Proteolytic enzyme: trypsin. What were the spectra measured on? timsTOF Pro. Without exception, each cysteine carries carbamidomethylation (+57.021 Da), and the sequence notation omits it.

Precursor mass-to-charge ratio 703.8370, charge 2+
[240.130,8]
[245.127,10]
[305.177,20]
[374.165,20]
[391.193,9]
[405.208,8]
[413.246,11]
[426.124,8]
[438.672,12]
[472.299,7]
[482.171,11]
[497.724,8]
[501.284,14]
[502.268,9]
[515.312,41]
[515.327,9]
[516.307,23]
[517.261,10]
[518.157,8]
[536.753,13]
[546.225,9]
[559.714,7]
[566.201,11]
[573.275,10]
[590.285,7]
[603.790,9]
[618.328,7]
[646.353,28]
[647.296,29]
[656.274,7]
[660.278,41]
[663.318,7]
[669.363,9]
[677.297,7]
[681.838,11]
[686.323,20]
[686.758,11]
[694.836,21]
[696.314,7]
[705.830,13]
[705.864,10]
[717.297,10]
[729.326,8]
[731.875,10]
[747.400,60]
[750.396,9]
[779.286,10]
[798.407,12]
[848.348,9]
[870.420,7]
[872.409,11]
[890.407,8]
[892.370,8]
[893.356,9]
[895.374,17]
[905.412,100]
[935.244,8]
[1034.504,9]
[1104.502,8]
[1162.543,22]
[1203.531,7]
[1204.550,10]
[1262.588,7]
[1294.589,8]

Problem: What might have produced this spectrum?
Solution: IMEKCT[Dehydrated]M[Oxidation]PLTGK, probability 90%

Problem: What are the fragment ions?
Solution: 305.177 y3, 515.312 y5, 905.412 y8, 517.261 y9(2+), 1162.543 y10, 647.296 y11(2+), 245.127 b2, 374.165 b3, 502.268 b4, 892.370 b7, 1203.531 b10, 573.275 y10-NH3(2+), 694.836 precursor-H2O(2+)